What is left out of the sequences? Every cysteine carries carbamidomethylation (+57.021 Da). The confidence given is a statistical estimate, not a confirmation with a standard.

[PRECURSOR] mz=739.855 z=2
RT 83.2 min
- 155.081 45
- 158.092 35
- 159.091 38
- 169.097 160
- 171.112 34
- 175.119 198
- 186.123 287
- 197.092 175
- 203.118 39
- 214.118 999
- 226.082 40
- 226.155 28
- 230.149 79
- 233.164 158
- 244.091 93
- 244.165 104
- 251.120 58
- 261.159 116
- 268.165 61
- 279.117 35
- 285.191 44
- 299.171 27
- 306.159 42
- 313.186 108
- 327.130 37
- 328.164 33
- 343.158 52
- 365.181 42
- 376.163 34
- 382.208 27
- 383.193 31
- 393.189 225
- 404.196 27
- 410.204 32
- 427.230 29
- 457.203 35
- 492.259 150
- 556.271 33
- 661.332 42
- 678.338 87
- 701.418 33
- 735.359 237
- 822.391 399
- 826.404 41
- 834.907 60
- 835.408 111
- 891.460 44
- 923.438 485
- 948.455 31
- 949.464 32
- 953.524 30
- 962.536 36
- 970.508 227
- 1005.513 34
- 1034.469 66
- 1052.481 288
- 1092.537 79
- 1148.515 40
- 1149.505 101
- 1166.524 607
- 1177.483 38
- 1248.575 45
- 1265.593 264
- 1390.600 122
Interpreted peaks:
- y1+ +R, 175.119
- y2+ +M, 306.159
- y3+ +S, 393.189
- y4+ +V, 492.259
- y5+ +W, 678.338
- y6+ +G, 735.359
- y7+ +S, 822.391
- y8+ +T, 923.438
- y9+ +E, 1052.481
- y10+ +N, 1166.524
- y11+ +V, 1265.593
- b2+ +VN, 214.118
- b3+ +V, 313.186
- b4+ +N, 427.230
- b5+ +E, 556.271
- y1-NH3+, 158.092
- y3-NH3+, 376.163
- y9-H2O+, 1034.469
- y10-H2O+, 1148.515
- y10-NH3+, 1149.505
- y11-NH3+, 1248.575
- b2-NH3+, 197.092
- b4-NH3+, 410.204
- a2+, 186.123
- a3+, 285.191
- internal NE-H2O, 226.082
- internal NE, 244.091
- internal NVN, 328.164
- internal VNE, 343.158
- internal NVNE, 457.203
- imm(W), 159.091
Sequences that fit:
* VNVNETSGWVSMR (confidence 99%)
Calculated monoisotopic mass: 1477.6984 Da
Share of listed intensity explained: 72%
Bonds covered: 11 of 12
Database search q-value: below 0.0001
Protein match: SH3b domain-containing protein (SPO0041, Q5LWJ8)
Stretches of unproven order: V1-N2

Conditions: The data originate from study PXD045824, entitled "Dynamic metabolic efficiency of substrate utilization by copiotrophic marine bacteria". The study covers Alteromonas macleodii and Ruegeria pomeroyi DSS-3. The sample: strain: DSS-3; material: cells; medium: acetate. Digest: trypsin. Measurements were performed with Orbitrap Fusion as the instrument.